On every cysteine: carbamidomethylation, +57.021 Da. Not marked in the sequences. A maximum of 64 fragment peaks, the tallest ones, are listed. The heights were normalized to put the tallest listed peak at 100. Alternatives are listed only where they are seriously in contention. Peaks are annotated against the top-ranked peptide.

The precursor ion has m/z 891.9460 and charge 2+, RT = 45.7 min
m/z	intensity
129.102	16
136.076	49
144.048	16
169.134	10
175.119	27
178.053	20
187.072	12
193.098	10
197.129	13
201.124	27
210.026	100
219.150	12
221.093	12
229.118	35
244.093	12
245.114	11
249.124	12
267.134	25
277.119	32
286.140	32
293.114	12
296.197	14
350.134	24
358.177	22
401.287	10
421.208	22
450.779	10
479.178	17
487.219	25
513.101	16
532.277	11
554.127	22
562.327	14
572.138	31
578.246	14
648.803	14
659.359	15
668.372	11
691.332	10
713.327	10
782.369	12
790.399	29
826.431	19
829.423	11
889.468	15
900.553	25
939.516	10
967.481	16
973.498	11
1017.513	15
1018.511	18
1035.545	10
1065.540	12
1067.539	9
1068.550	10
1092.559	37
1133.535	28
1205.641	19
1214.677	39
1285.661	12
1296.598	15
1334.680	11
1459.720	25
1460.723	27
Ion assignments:
mz,ion
267.134,y2
562.327,y5
1035.545,y9
1092.559,y10
1205.641,y11
1334.680,y12
229.118,b2
286.140,b3
578.246,b5
691.332,b6
249.124,y2-H2O
1018.511,y9-NH3
201.124,a2
296.197,int. PVV
350.134,int. EGY
479.178,int. EGYE
136.076,Imm-Y
Match: VEGYEIGSEEKPVVFT 0.99
Elemental formula: C81H123N17O28
Calculated mass: 1781.8723 Da
Precursor error: +2.9 ppm
Intensity explained: 30%
Backbone bonds with an ion: 8 of 15
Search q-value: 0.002
From protein: Phycobilisome rod-core linker polypeptide CpcG (cpcG, P73093)
Residues: 17-32
Taxon: Synechocystis sp.
Precursor neutral mass: 1781.877 Da
Peptide ends: one end was not made by the enzyme

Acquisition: The sample is from Synechocystis sp. PCC 6803 substr. GT-I. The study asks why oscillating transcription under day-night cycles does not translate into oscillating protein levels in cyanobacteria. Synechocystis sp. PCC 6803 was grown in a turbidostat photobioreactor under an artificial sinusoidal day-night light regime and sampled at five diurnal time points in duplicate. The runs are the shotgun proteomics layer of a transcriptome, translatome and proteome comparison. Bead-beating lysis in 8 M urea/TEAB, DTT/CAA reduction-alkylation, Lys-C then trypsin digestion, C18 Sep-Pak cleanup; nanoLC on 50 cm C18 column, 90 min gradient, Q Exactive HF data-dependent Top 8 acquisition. Sample details: strain: PCC 6803 substrain GT-I; material: cells; medium: BG-11; setting: turbidostat photobioreactor, artificial day-night light regime, 7% CO2. The digest was prepared with trypsin. MS instrument: Q Exactive HF | fragmentation: HCD.